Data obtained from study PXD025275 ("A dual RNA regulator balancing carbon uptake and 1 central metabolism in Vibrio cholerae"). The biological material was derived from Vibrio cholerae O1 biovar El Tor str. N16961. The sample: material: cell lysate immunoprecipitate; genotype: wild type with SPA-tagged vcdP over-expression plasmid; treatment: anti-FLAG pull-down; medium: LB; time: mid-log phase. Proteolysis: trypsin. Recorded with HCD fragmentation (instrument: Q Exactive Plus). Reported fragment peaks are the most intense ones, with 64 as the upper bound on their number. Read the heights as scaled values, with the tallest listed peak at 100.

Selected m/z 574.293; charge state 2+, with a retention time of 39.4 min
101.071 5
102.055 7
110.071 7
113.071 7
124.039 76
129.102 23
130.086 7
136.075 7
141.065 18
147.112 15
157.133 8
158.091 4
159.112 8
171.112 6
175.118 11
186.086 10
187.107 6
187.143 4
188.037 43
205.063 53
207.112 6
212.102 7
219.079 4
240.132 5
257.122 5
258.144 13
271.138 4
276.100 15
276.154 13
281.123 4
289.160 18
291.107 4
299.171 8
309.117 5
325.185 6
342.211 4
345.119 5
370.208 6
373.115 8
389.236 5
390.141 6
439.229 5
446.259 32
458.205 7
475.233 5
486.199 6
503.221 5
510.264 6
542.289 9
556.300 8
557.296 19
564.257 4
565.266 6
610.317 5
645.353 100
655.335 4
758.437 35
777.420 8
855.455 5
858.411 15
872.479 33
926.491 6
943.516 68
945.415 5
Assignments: y1 at 147.112, y2 at 276.154, y3 at 389.236, y4 at 446.259, y6 at 645.353, y7 at 758.437, y8 at 872.479, y9 at 943.516, b2 at 205.063, b3 at 276.100, b4 at 390.141, b5 at 503.221, y1-18 at 129.102, y1-17 at 130.086, y2-18 at 258.144, y5-17 at 557.296, y8-17 at 855.455, y9-17 at 926.491, b2-64 at 141.065, b3-64 at 212.102, b4-17 at 373.115, b5-64 at 439.229, b5-17 at 486.199, b6-64 at 510.264, a5 at 475.233, parent-64^2+ at 542.289, AN-28 internal at 158.091, GL internal at 171.112, AN internal at 186.086, M[Oxidation]A internal at 219.079, AQG internal at 257.122, ANI internal at 299.171, ANIA internal at 370.208, Q immonium at 101.071, E immonium at 102.055
Suggested sequence: GM[Oxidation]ANIAQGLEK [confident]
PTMs: oxidation on M2
Calculated mass: 1146.5703 Da
Matched intensity: 66%
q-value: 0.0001
Source protein: GDP-mannose 4,6-dehydratase (gmd, Q06952)
Neutral mass: 1146.571 Da
Order not shown by the fragments: G1-M2, A6-Q7